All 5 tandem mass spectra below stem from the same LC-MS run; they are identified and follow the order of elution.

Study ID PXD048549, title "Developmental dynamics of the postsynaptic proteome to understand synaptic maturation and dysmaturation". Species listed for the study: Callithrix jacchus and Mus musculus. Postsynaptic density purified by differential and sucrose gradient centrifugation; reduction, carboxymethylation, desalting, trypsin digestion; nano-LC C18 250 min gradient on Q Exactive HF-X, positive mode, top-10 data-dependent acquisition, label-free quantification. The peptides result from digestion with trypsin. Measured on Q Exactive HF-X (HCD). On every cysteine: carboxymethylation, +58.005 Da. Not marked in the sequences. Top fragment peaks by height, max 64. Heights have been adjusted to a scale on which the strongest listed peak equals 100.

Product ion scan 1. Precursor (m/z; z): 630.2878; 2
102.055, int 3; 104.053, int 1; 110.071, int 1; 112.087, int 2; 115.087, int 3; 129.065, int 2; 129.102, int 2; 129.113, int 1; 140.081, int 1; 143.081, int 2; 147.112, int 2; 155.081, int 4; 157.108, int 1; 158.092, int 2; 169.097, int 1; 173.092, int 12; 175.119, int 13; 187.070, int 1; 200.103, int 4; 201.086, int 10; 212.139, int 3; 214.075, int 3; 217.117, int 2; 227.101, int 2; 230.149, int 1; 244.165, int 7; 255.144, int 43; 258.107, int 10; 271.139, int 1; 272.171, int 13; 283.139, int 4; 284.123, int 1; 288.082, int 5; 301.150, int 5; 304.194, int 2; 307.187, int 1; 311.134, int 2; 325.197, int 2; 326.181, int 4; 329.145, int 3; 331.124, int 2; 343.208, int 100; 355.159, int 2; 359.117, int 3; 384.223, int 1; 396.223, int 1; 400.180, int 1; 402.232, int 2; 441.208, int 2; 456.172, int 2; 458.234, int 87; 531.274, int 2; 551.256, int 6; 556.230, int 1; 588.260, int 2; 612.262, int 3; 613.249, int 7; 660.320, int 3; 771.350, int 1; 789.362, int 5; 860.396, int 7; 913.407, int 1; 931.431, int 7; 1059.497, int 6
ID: AEGAAAEEEGTPK 0.90
Modified residues: none
Mass error: -5.3 ppm
Protein match: Brain acid soluble protein 1 (BASP1, F6PRD3)
Taxon: Callithrix jacchus
Labelled peaks:
102.055, int 3 E immonium; 104.053, int 1 n/a; 110.071, int 1 n/a; 112.087, int 2 n/a; 115.087, int 3 n/a; 129.065, int 2 n/a; 129.102, int 2 y1-H2O; 129.113, int 1 n/a; 140.081, int 1 n/a; 143.081, int 2 n/a; 147.112, int 2 y1; 155.081, int 4 n/a; 157.108, int 1 n/a; 158.092, int 2 n/a; 169.097, int 1 n/a; 173.092, int 12 a2; 175.119, int 13 n/a; 187.070, int 1 n/a; 200.103, int 4 n/a; 201.086, int 10 b2; 212.139, int 3 n/a; 214.075, int 3 n/a; 217.117, int 2 n/a; 227.101, int 2 n/a; 230.149, int 1 n/a; 244.165, int 7 y2; 255.144, int 43 n/a; 258.107, int 10 b3; 271.139, int 1 n/a; 272.171, int 13 n/a; 283.139, int 4 n/a; 284.123, int 1 n/a; 288.082, int 5 n/a; 301.150, int 5 a4; 304.194, int 2 n/a; 307.187, int 1 n/a; 311.134, int 2 b4-H2O; 325.197, int 2 n/a; 326.181, int 4 n/a; 329.145, int 3 b4; 331.124, int 2 n/a; 343.208, int 100 n/a; 355.159, int 2 n/a; 359.117, int 3 n/a; 384.223, int 1 y4-H2O; 396.223, int 1 n/a; 400.180, int 1 b5; 402.232, int 2 y4; 441.208, int 2 n/a; 456.172, int 2 n/a; 458.234, int 87 n/a; 531.274, int 2 y5; 551.256, int 6 n/a; 556.230, int 1 n/a; 588.260, int 2 n/a; 612.262, int 3 n/a; 613.249, int 7 n/a; 660.320, int 3 y6; 771.350, int 1 y7-H2O; 789.362, int 5 y7; 860.396, int 7 y8; 913.407, int 1 n/a; 931.431, int 7 y9; 1059.497, int 6 y11

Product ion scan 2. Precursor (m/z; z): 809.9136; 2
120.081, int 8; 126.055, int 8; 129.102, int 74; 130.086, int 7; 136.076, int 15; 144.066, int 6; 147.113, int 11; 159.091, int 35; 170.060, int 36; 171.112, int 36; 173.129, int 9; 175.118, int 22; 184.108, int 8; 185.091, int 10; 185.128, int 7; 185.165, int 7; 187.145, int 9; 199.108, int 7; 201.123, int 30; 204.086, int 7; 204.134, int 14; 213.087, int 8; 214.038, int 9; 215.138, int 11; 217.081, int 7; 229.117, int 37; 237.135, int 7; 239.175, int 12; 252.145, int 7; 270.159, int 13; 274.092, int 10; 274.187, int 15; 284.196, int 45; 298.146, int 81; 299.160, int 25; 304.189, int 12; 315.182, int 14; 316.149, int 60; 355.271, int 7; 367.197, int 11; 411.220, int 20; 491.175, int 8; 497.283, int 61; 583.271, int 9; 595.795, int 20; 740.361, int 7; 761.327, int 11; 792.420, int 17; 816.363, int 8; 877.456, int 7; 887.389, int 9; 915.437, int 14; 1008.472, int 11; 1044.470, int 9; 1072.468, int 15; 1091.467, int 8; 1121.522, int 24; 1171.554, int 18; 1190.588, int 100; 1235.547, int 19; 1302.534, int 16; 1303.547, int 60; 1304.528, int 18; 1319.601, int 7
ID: DLSIPTDASSEKVEK 0.90
Modified residues: none
Mass error: +1.8 ppm
Protein match: Microtubule-associated protein (MAP2, A0A2R8P7U8)
Taxon: Callithrix jacchus
Labelled peaks:
120.081, int 8 n/a; 126.055, int 8 n/a; 129.102, int 74 y1-H2O; 130.086, int 7 y1-NH3; 136.076, int 15 n/a; 144.066, int 6 n/a; 147.113, int 11 y1; 159.091, int 35 n/a; 170.060, int 36 n/a; 171.112, int 36 n/a; 173.129, int 9 n/a; 175.118, int 22 n/a; 184.108, int 8 n/a; 185.091, int 10 n/a; 185.128, int 7 n/a; 185.165, int 7 n/a; 187.145, int 9 n/a; 199.108, int 7 n/a; 201.123, int 30 a2; 204.086, int 7 n/a; 204.134, int 14 n/a; 213.087, int 8 n/a; 214.038, int 9 n/a; 215.138, int 11 n/a; 217.081, int 7 n/a; 229.117, int 37 b2; 237.135, int 7 n/a; 239.175, int 12 n/a; 252.145, int 7 n/a; 270.159, int 13 n/a; 274.092, int 10 n/a; 274.187, int 15 n/a; 284.196, int 45 n/a; 298.146, int 81 n/a; 299.160, int 25 n/a; 304.189, int 12 n/a; 315.182, int 14 n/a; 316.149, int 60 b3; 355.271, int 7 n/a; 367.197, int 11 n/a; 411.220, int 20 b4-H2O; 491.175, int 8 n/a; 497.283, int 61 n/a; 583.271, int 9 n/a; 595.795, int 20 y11²⁺; 740.361, int 7 n/a; 761.327, int 11 n/a; 792.420, int 17 n/a; 816.363, int 8 n/a; 877.456, int 7 y8; 887.389, int 9 n/a; 915.437, int 14 n/a; 1008.472, int 11 n/a; 1044.470, int 9 n/a; 1072.468, int 15 n/a; 1091.467, int 8 n/a; 1121.522, int 24 n/a; 1171.554, int 18 n/a; 1190.588, int 100 y11; 1235.547, int 19 n/a; 1302.534, int 16 n/a; 1303.547, int 60 n/a; 1304.528, int 18 n/a; 1319.601, int 7 n/a

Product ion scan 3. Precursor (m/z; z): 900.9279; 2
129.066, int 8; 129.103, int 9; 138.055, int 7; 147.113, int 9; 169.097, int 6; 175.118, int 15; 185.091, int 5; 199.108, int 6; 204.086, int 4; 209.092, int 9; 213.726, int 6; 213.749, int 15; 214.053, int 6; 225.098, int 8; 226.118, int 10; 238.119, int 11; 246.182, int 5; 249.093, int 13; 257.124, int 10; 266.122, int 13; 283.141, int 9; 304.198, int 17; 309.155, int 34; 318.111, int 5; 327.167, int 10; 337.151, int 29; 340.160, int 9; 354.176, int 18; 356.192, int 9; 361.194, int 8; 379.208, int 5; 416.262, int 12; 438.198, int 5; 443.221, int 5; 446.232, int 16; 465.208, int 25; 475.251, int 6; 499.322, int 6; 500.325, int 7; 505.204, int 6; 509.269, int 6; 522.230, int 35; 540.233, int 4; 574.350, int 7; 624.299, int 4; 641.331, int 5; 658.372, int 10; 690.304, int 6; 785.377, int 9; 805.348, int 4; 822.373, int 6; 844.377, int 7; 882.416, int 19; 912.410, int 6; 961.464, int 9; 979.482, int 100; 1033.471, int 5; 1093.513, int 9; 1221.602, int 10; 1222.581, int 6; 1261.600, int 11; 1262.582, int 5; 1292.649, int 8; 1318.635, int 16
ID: EPGAQGPANPPGADVSHSL 0.90
Modified residues: none
Mass error: -1.4 ppm
Protein match: Small ribosomal subunit protein uS2m (MRPS2, F6TRS0)
Taxon: Callithrix jacchus
Labelled peaks:
129.066, int 8 int(GA); 129.103, int 9 n/a; 138.055, int 7 n/a; 147.113, int 9 n/a; 169.097, int 6 int(PA); 175.118, int 15 n/a; 185.091, int 5 n/a; 199.108, int 6 a2; 204.086, int 4 n/a; 209.092, int 9 b2-H2O; 213.726, int 6 n/a; 213.749, int 15 n/a; 214.053, int 6 n/a; 225.098, int 8 int(SH); 226.118, int 10 int(PGA); 238.119, int 11 n/a; 246.182, int 5 n/a; 249.093, int 13 n/a; 257.124, int 10 int(GAQ); 266.122, int 13 n/a; 283.141, int 9 n/a; 304.198, int 17 n/a; 309.155, int 34 int(NPP); 318.111, int 5 n/a; 327.167, int 10 n/a; 337.151, int 29 b4-H2O; 340.160, int 9 int(GPAN); 354.176, int 18 int(PGAQ); 356.192, int 9 y3; 361.194, int 8 n/a; 379.208, int 5 n/a; 416.262, int 12 n/a; 438.198, int 5 int(PPGAD); 443.221, int 5 y4; 446.232, int 16 n/a; 465.208, int 25 b5-H2O; 475.251, int 6 n/a; 499.322, int 6 n/a; 500.325, int 7 n/a; 505.204, int 6 n/a; 509.269, int 6 n/a; 522.230, int 35 b6-H2O; 540.233, int 4 b6; 574.350, int 7 n/a; 624.299, int 4 n/a; 641.331, int 5 n/a; 658.372, int 10 n/a; 690.304, int 6 b8-H2O; 785.377, int 9 y8; 805.348, int 4 b9-NH3; 822.373, int 6 b9; 844.377, int 7 n/a; 882.416, int 19 y9; 912.410, int 6 n/a; 961.464, int 9 y10-H2O; 979.482, int 100 y10; 1033.471, int 5 n/a; 1093.513, int 9 y11; 1221.602, int 10 n/a; 1222.581, int 6 n/a; 1261.600, int 11 y13; 1262.582, int 5 n/a; 1292.649, int 8 n/a; 1318.635, int 16 y14

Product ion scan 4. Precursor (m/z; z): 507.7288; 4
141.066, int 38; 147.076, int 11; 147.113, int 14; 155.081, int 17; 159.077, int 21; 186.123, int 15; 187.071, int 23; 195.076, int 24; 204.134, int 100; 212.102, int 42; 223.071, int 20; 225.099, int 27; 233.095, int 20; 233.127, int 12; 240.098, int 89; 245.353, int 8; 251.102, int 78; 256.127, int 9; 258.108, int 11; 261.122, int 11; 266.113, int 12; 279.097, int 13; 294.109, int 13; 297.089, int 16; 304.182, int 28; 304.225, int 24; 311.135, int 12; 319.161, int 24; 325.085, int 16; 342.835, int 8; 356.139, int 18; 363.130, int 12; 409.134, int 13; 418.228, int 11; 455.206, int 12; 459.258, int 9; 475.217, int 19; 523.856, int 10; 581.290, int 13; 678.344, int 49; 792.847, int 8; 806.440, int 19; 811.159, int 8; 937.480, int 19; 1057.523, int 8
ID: EQADYCVSHMKPYVDGK 0.99
Modified residues: only the fixed ones
Mass error: +4.7 ppm
Labelled peaks:
141.066, int 38 n/a; 147.076, int 11 n/a; 147.113, int 14 y1; 155.081, int 17 n/a; 159.077, int 21 n/a; 186.123, int 15 y2-H2O; 187.071, int 23 n/a; 195.076, int 24 n/a; 204.134, int 100 y2; 212.102, int 42 n/a; 223.071, int 20 n/a; 225.099, int 27 n/a; 233.095, int 20 n/a; 233.127, int 12 n/a; 240.098, int 89 b2-H2O; 245.353, int 8 n/a; 251.102, int 78 n/a; 256.127, int 9 n/a; 258.108, int 11 b2; 261.122, int 11 n/a; 266.113, int 12 n/a; 279.097, int 13 n/a; 294.109, int 13 n/a; 297.089, int 16 n/a; 304.182, int 28 n/a; 304.225, int 24 n/a; 311.135, int 12 b3-H2O; 319.161, int 24 y3; 325.085, int 16 n/a; 342.835, int 8 n/a; 356.139, int 18 int(SHM); 363.130, int 12 n/a; 409.134, int 13 n/a; 418.228, int 11 y4; 455.206, int 12 int(VSHM); 459.258, int 9 n/a; 475.217, int 19 int(PYVD); 523.856, int 10 n/a; 581.290, int 13 y5; 678.344, int 49 y6; 792.847, int 8 n/a; 806.440, int 19 y7; 811.159, int 8 n/a; 937.480, int 19 y8; 1057.523, int 8 n/a

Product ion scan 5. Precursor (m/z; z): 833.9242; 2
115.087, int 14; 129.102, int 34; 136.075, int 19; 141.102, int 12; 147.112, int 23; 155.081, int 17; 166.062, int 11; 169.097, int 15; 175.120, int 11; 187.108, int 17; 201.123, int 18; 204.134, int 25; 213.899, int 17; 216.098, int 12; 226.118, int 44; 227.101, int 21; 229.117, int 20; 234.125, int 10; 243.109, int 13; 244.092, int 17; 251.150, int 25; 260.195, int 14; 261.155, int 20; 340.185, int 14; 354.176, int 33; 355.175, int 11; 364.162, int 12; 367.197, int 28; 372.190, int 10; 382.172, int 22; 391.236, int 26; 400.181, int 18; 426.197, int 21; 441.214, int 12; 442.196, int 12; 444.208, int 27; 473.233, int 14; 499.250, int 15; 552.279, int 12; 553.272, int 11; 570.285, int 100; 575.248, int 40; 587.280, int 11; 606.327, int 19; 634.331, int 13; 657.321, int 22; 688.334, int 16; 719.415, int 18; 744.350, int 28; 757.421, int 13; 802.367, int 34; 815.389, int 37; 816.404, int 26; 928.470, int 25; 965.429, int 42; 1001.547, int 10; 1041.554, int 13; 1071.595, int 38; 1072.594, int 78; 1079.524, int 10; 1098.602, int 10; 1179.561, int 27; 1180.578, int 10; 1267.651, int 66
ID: SSGPAPELLASSPPDNK 0.90
Modified residues: none
Mass error: +7.7 ppm
Protein match: FERM, ARHGEF and pleckstrin domain-containing protein 1 (FARP1, A0A5F4WFA7)
Taxon: Callithrix jacchus
Labelled peaks:
115.087, int 14 n/a; 129.102, int 34 y1-H2O; 136.075, int 19 n/a; 141.102, int 12 n/a; 147.112, int 23 y1; 155.081, int 17 n/a; 166.062, int 11 n/a; 169.097, int 15 n/a; 175.120, int 11 n/a; 187.108, int 17 n/a; 201.123, int 18 n/a; 204.134, int 25 n/a; 213.899, int 17 n/a; 216.098, int 12 n/a; 226.118, int 44 int(GPA); 227.101, int 21 n/a; 229.117, int 20 n/a; 234.125, int 10 n/a; 243.109, int 13 n/a; 244.092, int 17 n/a; 251.150, int 25 n/a; 260.195, int 14 n/a; 261.155, int 20 y2; 340.185, int 14 int(PEL); 354.176, int 33 n/a; 355.175, int 11 n/a; 364.162, int 12 n/a; 367.197, int 28 n/a; 372.190, int 10 a5; 382.172, int 22 b5-H2O; 391.236, int 26 n/a; 400.181, int 18 b5; 426.197, int 21 n/a; 441.214, int 12 n/a; 442.196, int 12 n/a; 444.208, int 27 n/a; 473.233, int 14 y4; 499.250, int 15 n/a; 552.279, int 12 y5-H2O; 553.272, int 11 n/a; 570.285, int 100 y5; 575.248, int 40 n/a; 587.280, int 11 n/a; 606.327, int 19 n/a; 634.331, int 13 y12²⁺; 657.321, int 22 y6; 688.334, int 16 n/a; 719.415, int 18 n/a; 744.350, int 28 y7; 757.421, int 13 n/a; 802.367, int 34 n/a; 815.389, int 37 y8; 816.404, int 26 n/a; 928.470, int 25 y9; 965.429, int 42 n/a; 1001.547, int 10 n/a; 1041.554, int 13 y10; 1071.595, int 38 n/a; 1072.594, int 78 n/a; 1079.524, int 10 b12-H2O; 1098.602, int 10 n/a; 1179.561, int 27 n/a; 1180.578, int 10 n/a; 1267.651, int 66 y12